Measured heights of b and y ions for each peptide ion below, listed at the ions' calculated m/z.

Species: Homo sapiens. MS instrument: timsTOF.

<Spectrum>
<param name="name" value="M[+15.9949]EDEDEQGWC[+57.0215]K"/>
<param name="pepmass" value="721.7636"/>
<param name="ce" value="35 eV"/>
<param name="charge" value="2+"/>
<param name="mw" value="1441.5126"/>
<mz>307.14 493.22 521.15 550.24 678.30 807.35 893.28 922.37 1051.41 1136.38 1166.44</mz>
<rel>65 34 100 32 27 36 15 22 27 14 14</rel>
<label>"y2+" "y3+" "b4+" "y4+" "y5+" "y6+" "b7+" "y7+" "y8+" "b9+" "y9+"</label>
</Spectrum>

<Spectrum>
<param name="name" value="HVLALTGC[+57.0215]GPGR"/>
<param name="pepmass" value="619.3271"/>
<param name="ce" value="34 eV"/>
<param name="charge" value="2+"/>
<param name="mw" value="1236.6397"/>
<mz>237.13 350.22 421.26 534.34 546.25 603.27 635.39 692.41 704.31 817.40 852.44 888.44 1001.52 1100.59</mz>
<rel>40 78 6 28 44 39 39 21 35 27 26 59 100 27</rel>
<label>"b2+" "b3+" "b4+" "b5+" "y5+" "y6+" "b6+" "b7+" "y7+" "y8+" "b8+" "y9+" "y10+" "y11+"</label>
</Spectrum>

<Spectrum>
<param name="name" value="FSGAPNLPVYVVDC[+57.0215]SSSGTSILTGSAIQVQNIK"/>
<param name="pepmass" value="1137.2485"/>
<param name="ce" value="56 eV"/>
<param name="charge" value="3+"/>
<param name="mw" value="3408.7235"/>
<mz>292.13 374.24 502.30 601.37 636.37 687.35 729.43 842.51 883.47 913.55 1000.58 1057.60 1145.60 1359.69</mz>
<rel>7 83 60 30 100 69 13 48 16 7 78 31 25 29</rel>
<label>"b3+" "y3+" "y4+" "y5+" "y12++" "b7+" "y6+" "y7+" "b9+" "y8+" "y9+" "y10+" "b11+" "b13+"</label>
</Spectrum>

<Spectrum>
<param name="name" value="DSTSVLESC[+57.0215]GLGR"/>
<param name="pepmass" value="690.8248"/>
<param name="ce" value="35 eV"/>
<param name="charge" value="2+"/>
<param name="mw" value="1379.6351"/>
<mz>304.11 391.15 402.25 562.28 603.30 649.31 732.34 778.35 891.44 990.50 1077.54</mz>
<rel>52 46 40 59 32 87 44 100 43 13 32</rel>
<label>"b3+" "b4+" "y4+" "y5+" "b6+" "y6+" "b7+" "y7+" "y8+" "y9+" "y10+"</label>
</Spectrum>